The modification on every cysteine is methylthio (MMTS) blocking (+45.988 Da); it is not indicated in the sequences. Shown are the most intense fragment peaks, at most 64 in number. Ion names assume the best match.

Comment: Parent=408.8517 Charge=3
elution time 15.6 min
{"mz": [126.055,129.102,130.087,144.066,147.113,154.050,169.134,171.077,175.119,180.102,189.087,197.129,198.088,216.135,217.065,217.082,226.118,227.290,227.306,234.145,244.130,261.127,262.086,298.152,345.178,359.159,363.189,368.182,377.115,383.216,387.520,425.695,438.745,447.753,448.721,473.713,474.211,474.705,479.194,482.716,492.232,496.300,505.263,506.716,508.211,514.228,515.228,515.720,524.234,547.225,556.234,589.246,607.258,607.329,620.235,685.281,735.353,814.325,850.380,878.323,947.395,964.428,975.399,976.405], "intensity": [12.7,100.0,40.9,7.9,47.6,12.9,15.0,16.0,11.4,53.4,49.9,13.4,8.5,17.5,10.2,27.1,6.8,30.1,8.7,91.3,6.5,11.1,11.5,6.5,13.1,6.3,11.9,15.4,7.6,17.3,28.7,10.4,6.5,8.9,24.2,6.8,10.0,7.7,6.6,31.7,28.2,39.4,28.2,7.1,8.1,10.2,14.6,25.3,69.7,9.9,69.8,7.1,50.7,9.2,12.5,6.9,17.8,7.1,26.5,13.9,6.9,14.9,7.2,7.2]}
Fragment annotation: y1-H2O+ at 129.102, y1-NH3+ at 130.087, y1+ at 147.113, int. ES-CO at 189.087, b2-CH4SO+ at 197.129, y2-H2O+ at 216.135, int. ES at 217.082, y2+ at 234.145, int. DK at 244.130, b2+ at 261.127, int. M(ox)N at 262.086, y3-H2O+ at 345.178, int. DKD at 359.159, y3+ at 363.189, y6++ at 368.182, int. M(ox)ND at 377.115, p-CH4SO+++ at 387.520, y7++ at 425.695, y8-H2O++ at 473.713, y8++ at 482.716, y4+ at 492.232, y9-CH4SO++ at 524.234, y9-H2O++ at 547.225, y9++ at 556.234, y5-H2O+ at 589.246, y5+ at 607.258, y6+ at 735.353, y7+ at 850.380, y8-NH3+ at 947.395, y8+ at 964.428
Assignment: IM(ox)NDKDEESK - 99%
Mods: oxidation on M2 | Chemical formula: C48H81N13O22S | Calculated mass: 1223.5340 Da | Precursor error: -0.6 ppm | Bonds covered: 9 of 9 | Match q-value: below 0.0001 | Precursor neutral mass: 1223.533 Da

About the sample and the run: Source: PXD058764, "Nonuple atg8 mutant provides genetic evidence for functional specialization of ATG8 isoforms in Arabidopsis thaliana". Taxon: Arabidopsis thaliana. The proteins had been digested by trypsin. Acquisition details: instrument Orbitrap Exploris 480, fragmentation HCD.